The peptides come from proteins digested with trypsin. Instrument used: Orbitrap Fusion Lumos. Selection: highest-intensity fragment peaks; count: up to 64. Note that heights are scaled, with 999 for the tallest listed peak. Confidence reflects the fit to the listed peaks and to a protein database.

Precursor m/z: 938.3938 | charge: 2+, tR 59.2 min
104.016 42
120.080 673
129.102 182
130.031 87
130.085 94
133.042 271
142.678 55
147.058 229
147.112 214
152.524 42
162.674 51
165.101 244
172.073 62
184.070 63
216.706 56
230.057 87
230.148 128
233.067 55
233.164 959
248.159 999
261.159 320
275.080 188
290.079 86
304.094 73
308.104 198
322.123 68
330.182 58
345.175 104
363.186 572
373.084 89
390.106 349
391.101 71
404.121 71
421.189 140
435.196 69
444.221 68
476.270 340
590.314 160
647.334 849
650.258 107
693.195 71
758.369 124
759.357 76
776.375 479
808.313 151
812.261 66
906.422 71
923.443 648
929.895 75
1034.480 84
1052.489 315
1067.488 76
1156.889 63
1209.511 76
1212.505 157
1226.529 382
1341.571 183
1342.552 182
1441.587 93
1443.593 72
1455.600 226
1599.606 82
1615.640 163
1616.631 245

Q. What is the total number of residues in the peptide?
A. Residue count: 15.

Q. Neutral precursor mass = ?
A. From (m/z − 1.00728) × 2 we get 1874.773 Da.

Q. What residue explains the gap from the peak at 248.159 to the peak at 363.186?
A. A difference of 115.027 is observed; it matches aspartate (D), residue mass 115.027.

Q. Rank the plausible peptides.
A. IFC(+57.02)NDC(+71.04)EFEGNLDTK (good)

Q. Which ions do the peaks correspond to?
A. 248.16: y2 | 233.16: a2 | 647.33: y6 | 120.08: imm F | 923.44: y8 | 363.19: y3 | 776.38: y7 | 1226.53: y10 | 390.11: int(C(+57.02)ND) | 476.27: y4 | 261.16: b2 | 1052.49: y9 | 133.04: imm C(cam) | 1616.63: y13 13C | 1455.60: y12 | 147.11: y1 | 308.10: int(FC(+57.02)) | 275.08: int(C(+57.02)N) | 129.10: y1-H2O | 1615.64: y13 | 590.31: y5 | 808.31: y13^2 | 421.19: b3 | 230.15: y2-H2O | 758.37: y7-H2O | 650.26: b5 | 345.18: y3-H2O | 130.09: y1-NH3 | 290.08: int(DC(+71.04)) | 1034.48: y9-H2O | 1209.51: y10-NH3 | 304.09: int(C(+71.04)E) | 906.42: y8-NH3 | 404.12: int(NDC(+71.04)) | 172.07: int(GN)

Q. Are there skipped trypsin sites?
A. There are none.